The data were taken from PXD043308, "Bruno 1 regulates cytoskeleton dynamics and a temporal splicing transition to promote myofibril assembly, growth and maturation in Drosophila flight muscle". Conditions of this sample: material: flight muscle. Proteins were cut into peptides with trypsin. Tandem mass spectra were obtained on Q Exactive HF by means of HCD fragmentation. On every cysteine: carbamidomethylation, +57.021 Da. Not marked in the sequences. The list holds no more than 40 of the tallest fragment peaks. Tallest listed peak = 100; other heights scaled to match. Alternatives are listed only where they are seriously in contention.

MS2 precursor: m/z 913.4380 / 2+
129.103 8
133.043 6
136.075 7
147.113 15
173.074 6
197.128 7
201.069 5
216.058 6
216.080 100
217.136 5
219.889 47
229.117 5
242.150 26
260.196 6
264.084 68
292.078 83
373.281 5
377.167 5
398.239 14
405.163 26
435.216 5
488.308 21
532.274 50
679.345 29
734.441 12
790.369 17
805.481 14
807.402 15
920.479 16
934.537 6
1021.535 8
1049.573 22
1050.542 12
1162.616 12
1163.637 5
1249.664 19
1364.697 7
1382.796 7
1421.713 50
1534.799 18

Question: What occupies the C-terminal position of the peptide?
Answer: K, lysine.

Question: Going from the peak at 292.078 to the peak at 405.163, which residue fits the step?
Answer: It works out to 113.085, which fits leucine or isoleucine (L/I) (residue mass 113.084).

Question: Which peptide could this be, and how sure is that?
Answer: CMIGDSLDEAFVDLIK, 99%

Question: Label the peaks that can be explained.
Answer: 129.10 [y1-18]; 133.04 [a1]; 147.11 [y1]; 229.12 [internal-LD]; 260.20 [y2]; 264.08 [a2]; 292.08 [b2]; 373.28 [y3]; 377.17 [a3]; 405.16 [b3]; 488.31 [y4]; 734.44 [y6]; 805.48 [y7]; 934.54 [y8]; 1249.66 [y11]; 1364.70 [y12]; 1421.71 [y13]; 1534.80 [y14]

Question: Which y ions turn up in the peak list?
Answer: y1, y2, y3, y4, y6, y7, y8, y11, y12, y13 and y14.

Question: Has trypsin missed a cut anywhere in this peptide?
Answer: No missed sites.

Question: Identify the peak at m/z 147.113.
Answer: m/z 147.113 = y1; the last residue (K), charge 1+.

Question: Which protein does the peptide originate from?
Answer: Tropomyosin-1, isoforms 33/34 (Tm1, P49455), residues 268 to 283.